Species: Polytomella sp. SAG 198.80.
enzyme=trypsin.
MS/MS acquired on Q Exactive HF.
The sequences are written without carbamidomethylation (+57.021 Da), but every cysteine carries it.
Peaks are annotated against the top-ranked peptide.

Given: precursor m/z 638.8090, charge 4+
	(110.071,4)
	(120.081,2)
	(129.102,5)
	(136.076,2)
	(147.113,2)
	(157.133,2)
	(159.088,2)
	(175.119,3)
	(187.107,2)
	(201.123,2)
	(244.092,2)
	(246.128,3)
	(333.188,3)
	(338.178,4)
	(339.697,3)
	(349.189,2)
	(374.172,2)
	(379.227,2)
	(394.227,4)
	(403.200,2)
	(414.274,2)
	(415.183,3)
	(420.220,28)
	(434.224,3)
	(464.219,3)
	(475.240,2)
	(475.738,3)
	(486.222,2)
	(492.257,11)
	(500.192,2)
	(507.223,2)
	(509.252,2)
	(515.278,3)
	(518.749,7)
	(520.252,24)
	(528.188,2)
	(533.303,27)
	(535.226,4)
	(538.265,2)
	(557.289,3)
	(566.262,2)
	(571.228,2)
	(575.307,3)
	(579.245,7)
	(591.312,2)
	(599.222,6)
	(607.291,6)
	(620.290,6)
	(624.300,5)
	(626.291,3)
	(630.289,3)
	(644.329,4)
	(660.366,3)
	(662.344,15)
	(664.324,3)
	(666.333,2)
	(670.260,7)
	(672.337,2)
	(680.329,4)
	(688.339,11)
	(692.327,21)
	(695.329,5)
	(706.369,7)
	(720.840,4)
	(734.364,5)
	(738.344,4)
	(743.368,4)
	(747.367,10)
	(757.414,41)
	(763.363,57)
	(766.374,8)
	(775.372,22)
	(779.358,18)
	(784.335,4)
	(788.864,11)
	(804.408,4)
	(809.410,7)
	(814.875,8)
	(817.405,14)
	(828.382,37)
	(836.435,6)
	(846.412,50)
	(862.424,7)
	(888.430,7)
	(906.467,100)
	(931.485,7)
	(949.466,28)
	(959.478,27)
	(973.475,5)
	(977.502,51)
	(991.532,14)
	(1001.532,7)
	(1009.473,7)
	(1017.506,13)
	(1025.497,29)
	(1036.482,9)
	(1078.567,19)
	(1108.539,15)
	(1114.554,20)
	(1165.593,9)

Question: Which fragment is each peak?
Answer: 175.119 y1 +R; 333.188 y3 +TG; 420.220 y4 +S; 533.303 y5 +I; 662.344 y6 +E; 809.410 y7 +F; 906.467 y8 +P; 1114.554 y10 +HA; 695.329 y12²⁺ +M(ox)Q; 672.337 y19³⁺; 538.265 b5; 977.502 b10; 403.200 y4-NH3; 644.329 y6-H2O; 520.252 b5-H2O; 688.339 b7-H2O; 775.372 b8-H2O; 846.412 b9-H2O; 779.358 b15-H2O²⁺; 814.875 b16-H2O²⁺; 201.123 int(TV); 374.172 int(PFE); 528.188 int(DM(ox)QH); 110.071 imm. H; 120.081 imm. F

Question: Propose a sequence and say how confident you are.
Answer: EATVHPASALADM(ox)QHAPFEISTGR (prob. 99%)

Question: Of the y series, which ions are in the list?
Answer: y1, y3, y4, y5, y6, y7, y8, y10, y12 and y19.

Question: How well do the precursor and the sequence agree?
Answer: Calc. m/z 638.8104, error -2.2 ppm.

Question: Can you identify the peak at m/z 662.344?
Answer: The ion observed at m/z 662.344 is y6. It represents the last 6 residues (EISTGR), charge 1+.